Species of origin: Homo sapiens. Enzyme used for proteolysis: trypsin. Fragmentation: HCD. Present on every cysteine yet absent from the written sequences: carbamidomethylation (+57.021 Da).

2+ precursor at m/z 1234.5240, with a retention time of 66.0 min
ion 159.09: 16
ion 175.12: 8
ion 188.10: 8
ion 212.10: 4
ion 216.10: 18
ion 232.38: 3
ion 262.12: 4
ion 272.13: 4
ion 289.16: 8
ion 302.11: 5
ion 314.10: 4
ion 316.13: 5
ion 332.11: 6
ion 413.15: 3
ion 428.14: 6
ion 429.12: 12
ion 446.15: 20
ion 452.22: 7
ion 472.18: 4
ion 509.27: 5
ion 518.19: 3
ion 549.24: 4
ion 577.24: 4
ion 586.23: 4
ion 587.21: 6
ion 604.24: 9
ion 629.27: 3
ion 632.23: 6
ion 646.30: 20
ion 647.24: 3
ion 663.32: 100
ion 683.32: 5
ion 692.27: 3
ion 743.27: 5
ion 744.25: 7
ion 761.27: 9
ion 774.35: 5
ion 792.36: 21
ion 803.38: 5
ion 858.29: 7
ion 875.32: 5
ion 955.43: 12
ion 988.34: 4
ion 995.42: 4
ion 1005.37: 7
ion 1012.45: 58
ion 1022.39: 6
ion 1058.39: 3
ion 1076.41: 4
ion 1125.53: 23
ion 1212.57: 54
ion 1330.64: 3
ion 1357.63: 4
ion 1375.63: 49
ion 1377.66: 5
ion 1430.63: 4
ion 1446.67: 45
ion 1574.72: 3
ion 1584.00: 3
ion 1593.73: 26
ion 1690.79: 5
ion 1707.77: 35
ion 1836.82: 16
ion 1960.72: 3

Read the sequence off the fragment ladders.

For precursor m/z 1234.5240 and charge 2+: neutral mass 2467.033 Da.

y series, read from the C-terminus, beginning at water plus a proton (19.018):
y1 175.12: +156.10 = R
y2 289.16: +114.04 = N
y3 452.22: +163.06 = Y
y5 663.32: +211.10 = a gap that could be N + P
y6 792.36: +129.04 = E
y7 955.43: +163.07 = Y
y8 1012.45: +57.02 = G
y9 1125.53: +113.08 = L/I
y10 1212.57: +87.04 = S
y11 1375.63: +163.06 = Y
y12 1446.67: +71.04 = A
y13 1593.73: +147.06 = F
y14 1707.77: +114.04 = N
y15 1836.82: +129.05 = E
How far from the last y ion to MH+? 631.22 = an unread stretch

We read the b series from the N-terminus, starting from a proton (1.007):
b2 216.10: +215.09 = a gap that could be N + T, or Q + S
b4 446.15: +230.05 = a gap consistent with D + D
b5 632.23: +186.08 = W
b6 761.27: +129.04 = E
b7 875.32: +114.05 = N
b8 1022.39: +147.07 = F

Reading, N- to C-terminus: [gap 215.09][gap 230.05]WENFAYSLGYE[gap 211.10]YNR (unresolved stretches are given as masses). Read L as L or I.

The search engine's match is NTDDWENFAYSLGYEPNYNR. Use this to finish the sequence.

215.09: NT, 215.091 by calculation
230.05: DD, 230.054 by calculation
211.10: PN, 211.096 by calculation
Calculated mass 2467.035 Da; observed 2467.033 Da.

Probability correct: 99%
Identified fragments: y5 (663.32), y8 (1012.45), y10 (1212.57), y11 (1375.63), y12 (1446.67), y14 (1707.77), y13 (1593.73), y9 (1125.53), y6 (792.36), y5-NH3 (646.30), b4 (446.15), b2 (216.10), y15 (1836.82), immonium W (159.09), y7 (955.43), b4-NH3 (429.12), b6 (761.27), a5 (604.24), y1 (175.12), a2 (188.10), y2 (289.16), b6-NH3 (744.25), b8-NH3 (1005.37), y3 (452.22), b7-NH3 (858.29), b4-H2O (428.14), internal-TDD (332.11), b5 (632.23), b8 (1022.39), internal-WE (316.13), b6-H2O (743.27), internal-DW (302.11), y6-H2O (774.35), b7 (875.32), b3-NH3 (314.10), y4-NH3 (549.24), y2-NH3 (272.13), y8-NH3 (995.42), internal-NF (262.12), internal-WENF (577.24), internal-PN (212.10), internal-TDDW (518.19)